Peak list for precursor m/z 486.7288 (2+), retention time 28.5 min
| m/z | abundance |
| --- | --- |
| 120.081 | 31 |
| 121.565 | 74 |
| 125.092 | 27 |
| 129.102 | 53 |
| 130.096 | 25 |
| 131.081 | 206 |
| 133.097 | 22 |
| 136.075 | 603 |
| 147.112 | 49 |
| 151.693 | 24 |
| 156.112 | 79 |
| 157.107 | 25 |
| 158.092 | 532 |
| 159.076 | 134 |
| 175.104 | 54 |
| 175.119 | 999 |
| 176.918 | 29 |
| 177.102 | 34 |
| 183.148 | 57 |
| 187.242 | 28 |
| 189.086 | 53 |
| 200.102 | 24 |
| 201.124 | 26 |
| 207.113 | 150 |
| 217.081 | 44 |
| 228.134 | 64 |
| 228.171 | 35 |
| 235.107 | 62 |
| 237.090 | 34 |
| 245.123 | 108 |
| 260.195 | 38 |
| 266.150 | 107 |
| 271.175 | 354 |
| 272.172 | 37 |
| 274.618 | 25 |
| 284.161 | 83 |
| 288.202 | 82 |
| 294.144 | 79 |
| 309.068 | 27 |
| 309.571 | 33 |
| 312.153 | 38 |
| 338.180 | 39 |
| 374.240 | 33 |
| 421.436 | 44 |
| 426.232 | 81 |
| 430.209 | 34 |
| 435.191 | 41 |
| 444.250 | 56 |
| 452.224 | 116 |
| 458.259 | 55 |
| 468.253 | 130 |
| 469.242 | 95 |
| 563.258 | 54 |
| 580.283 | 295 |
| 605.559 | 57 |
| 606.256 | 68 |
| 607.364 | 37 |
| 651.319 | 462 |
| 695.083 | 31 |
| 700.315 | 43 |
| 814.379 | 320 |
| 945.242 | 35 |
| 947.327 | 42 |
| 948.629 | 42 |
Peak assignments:
* 131.081 = a2
* 136.075 = Y immonium
* 157.107 = y1-H2O
* 158.092 = y1-NH3
* 159.076 = b2
* 175.119 = y1
* 200.102 = internal AQ
* 207.113 = internal AY-CO
* 235.107 = internal AY
* 294.144 = a3
* 338.180 = y2
* 452.224 = y3
* 563.258 = y4-NH3
* 580.283 = y4
* 651.319 = y5
* 814.379 = y6
ID: SAYAQNYR
Match confidence: 0.99
Mods: none
Intensity explained: 60%
Source protein: Protein transport protein Sec16A (SEC16A, O15027)
Taxon: Homo sapiens
Precursor neutral mass: 971.443 Da
Termini: one end was not made by the enzyme

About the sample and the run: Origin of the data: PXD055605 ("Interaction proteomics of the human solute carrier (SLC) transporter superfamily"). Sampled organism(s): Homo sapiens. The sample: strain: HEK 293 Jump In T-REx; material: cells; genotype: overexpression of strep-HA-tagged SLC15A3; treatment: doxycycline induction; dose: 1 µg/mL doxycycline; time: 24 h induction; medium: high-glucose DMEM with 10% FBS; extract: StrepTactin affinity purification. The enzyme used for digestion was trypsin. The spectra come from Q Exactive, and fragmentation was by HCD.